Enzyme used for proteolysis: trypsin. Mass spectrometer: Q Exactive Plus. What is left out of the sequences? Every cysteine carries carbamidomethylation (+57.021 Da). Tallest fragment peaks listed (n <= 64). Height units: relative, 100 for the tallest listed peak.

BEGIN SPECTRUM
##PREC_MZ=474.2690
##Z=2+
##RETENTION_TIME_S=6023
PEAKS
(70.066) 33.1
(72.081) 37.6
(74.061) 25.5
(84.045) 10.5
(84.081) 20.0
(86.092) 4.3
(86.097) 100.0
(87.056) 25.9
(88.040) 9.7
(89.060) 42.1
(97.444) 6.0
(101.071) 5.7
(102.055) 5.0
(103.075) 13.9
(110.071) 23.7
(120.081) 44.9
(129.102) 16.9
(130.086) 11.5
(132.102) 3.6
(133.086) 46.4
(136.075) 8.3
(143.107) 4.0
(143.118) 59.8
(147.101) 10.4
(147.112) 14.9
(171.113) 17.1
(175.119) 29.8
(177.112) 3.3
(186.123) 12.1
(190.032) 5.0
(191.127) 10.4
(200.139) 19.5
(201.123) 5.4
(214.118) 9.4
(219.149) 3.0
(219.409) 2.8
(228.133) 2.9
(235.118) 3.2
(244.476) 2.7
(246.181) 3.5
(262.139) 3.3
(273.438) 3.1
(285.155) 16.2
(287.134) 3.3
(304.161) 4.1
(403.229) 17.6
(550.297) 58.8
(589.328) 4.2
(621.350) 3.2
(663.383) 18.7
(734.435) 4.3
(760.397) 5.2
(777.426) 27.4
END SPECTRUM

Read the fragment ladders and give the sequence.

From precursor m/z 474.2690 and charge 2+, the neutral mass comes to 946.523 Da.

From the C-terminus, the y series, with water plus one proton (19.018) as its origin:
y1 175.119: +156.101 = R
y2 304.161: +129.042 = E
y3 403.229: +99.068 = V
y4 550.297: +147.068 = F
y5 663.383: +113.086 = L/I
y6 777.426: +114.043 = N
The gap from the last y ion to the whole peptide (MH+) is 170.10, which corresponds to perhaps A + V, or G + L/I (order unknown)

b series, N-terminal end first, starting from the mass of a proton (1.007):
b2 171.113: +170.106 = perhaps A + V, or G + L/I (order unknown)
b3 285.155: +114.042 = N

That gives <170.106>NLFVER; these steps do not settle the rest. L stands for leucine or isoleucine, which have the same mass.

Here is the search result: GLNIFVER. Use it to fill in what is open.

GL weighs 170.106, for the gap of 170.106.
Its calculated mass is 946.524 Da, and the precursor gives 946.523.

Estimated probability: 99%
Marked peaks: 72.081: imm. V | 84.045: imm. E-H2O | 86.097: imm. L/I | 87.056: imm. N | 102.055: imm. E | 120.081: imm. F | 143.118: a2 | 171.113: b2 | 175.119: y1 | 200.139: internal LN-CO | 228.133: internal LN | 285.155: b3 | 287.134: y2-NH3 | 304.161: y2 | 403.229: y3 | 550.297: y4 | 663.383: y5 | 760.397: y6-NH3 | 777.426: y6